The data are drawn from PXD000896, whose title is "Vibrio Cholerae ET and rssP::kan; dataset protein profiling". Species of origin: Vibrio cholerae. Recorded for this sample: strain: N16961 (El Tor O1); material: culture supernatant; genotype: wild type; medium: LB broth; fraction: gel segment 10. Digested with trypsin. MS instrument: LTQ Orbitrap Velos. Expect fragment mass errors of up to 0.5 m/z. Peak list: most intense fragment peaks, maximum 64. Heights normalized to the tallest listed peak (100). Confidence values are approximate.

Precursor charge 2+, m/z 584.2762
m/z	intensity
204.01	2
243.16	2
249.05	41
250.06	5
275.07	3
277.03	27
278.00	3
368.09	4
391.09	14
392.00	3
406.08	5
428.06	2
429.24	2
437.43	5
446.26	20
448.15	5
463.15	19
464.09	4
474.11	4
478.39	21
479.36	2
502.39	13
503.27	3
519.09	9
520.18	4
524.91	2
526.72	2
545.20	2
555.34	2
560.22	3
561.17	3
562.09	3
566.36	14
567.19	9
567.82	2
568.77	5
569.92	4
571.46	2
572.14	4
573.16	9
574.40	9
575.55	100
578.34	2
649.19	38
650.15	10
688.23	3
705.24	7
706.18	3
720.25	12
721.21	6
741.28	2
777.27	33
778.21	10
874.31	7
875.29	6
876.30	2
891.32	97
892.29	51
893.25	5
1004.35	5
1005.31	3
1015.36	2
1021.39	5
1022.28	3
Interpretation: YLNGAADGMQK
ID confidence: 99%
Could also be: -
Calculated mass: 1166.5390 Da
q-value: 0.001
Precursor neutral mass: 1166.538 Da
Peak identities: {"a(2)": 249.05, "y(2)": 275.07, "b(2)": 277.03, "b(3)": 391.09, "b(3)+i": 392.00, "y(3)": 406.08, "y(9)²⁺": 446.26, "b(4)": 448.15, "y(4)": 463.15, "y(4)+i": 464.09, "b(5)": 519.09, "b(5)+i": 520.18, "y(5)-H2O": 560.22, "y(5)-NH3": 561.17, "b(6)-H2O": 572.14, "b(6)-NH3": 573.16, "precursor-H2O²⁺": 575.55, "y(6)": 649.19, "y(6)+i": 650.15, "b(7)-NH3": 688.23, "b(7)": 705.24, "b(7)+i": 706.18, "y(7)": 720.25, "y(7)+i": 721.21, "y(8)": 777.27, "y(8)+i": 778.21, "y(9)-NH3": 874.31, "y(9)": 891.32, "y(9)+i": 892.29, "b(10)": 1021.39, "b(10)+i": 1022.28}